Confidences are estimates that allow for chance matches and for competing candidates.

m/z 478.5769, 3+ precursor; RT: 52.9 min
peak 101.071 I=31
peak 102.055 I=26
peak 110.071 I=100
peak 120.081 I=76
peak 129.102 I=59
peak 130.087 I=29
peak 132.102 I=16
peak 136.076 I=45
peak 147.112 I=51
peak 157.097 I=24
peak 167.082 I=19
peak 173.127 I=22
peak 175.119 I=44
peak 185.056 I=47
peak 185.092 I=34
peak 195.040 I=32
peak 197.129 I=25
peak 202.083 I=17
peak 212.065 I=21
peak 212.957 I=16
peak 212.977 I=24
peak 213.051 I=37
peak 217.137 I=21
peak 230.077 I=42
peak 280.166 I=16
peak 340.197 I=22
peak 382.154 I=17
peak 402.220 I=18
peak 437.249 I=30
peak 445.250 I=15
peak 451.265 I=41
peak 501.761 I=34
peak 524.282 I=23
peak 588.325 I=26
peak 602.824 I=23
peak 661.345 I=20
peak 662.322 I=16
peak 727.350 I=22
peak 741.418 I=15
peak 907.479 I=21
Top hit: DNPSIFVHSPHAL (prob. 99%)
Chemical formula: C65H96N18O19; Calculated mass: 1432.7099 Da; Precursor error: -0.7 ppm; Matched intensity: 38%; Bond coverage: 7 of 12; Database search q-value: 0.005; Taxon: Bos taurus; Observed mass: 1432.709 Da; Stretches of unproven order: D1-N2, P3-I5, F6-V7, H11-A12
Peak annotations: Imm-H at 110.071 | Imm-F at 120.081 | b2 at 230.077 | b2-NH3 at 213.051 | y4 at 437.249 | y11^2 at 602.824 | y5 at 524.282 | y3 at 340.197 | y8 at 907.479 | b2-H2O at 212.065 | y6 at 661.345 | y11^3 at 402.220 | a2 at 202.083 | y1 at 132.102

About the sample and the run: The material is from Bos taurus. Recorded for this sample: strain: German Holstein; material: kidney cortex and medulla; medium: total mixed ration, 15% crude protein. Cleavage enzyme: trypsin. The experiment used Q Exactive HF as its mass spectrometer.